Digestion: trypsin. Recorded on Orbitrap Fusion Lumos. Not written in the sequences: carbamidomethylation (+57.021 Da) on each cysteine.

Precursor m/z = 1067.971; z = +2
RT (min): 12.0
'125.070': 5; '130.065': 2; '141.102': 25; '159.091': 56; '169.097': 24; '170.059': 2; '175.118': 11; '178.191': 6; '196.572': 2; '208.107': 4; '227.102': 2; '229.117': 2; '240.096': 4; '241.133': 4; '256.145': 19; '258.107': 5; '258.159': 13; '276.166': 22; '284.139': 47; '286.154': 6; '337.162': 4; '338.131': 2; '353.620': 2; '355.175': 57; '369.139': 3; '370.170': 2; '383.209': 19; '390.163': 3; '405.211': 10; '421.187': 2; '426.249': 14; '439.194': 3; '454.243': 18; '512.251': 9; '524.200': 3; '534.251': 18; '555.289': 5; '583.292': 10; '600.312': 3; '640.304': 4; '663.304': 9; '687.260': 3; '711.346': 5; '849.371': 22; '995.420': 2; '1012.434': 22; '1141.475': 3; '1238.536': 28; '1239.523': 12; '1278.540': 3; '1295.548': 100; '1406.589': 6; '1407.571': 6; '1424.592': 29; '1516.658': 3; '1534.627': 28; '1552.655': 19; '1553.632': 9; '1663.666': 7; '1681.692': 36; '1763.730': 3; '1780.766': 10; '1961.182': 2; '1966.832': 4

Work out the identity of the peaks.
175.118 y1, 276.166 y2, 405.211 y3, 534.251 y4, 849.371 y6, 1012.434 y7, 1141.475 y8, 1238.536 y9, 1295.548 y10, 1424.592 y11, 1552.655 y12, 1681.692 y13, 1780.766 y14, 1966.832 y15, 169.097 b2, 355.175 b3, 454.243 b4, 711.346 b6, 1406.589 y11-H2O, 1407.571 y11-NH3, 1534.627 y12-H2O, 1763.730 y14-NH3, 337.162 b3-H2O, 141.102 a2, 426.249 a4, 227.102 PE internal, 229.117 VE internal, 240.096 EQ-H2O internal, 256.145 PW-CO internal, 258.107 EQ internal, 258.159 WV-CO internal, 284.139 PW internal, 286.154 WV internal, 383.209 PWV internal, 390.163 PEY internal, 512.251 PWVE internal, 640.304 PWVEQ internal, 159.091 imm W

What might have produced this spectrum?
APWVEQEGPEYWEEETR
Confidence in the match: firm, 99%

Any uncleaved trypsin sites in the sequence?
Missed cleavages: none.

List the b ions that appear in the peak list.
b2, b3, b4 and b6.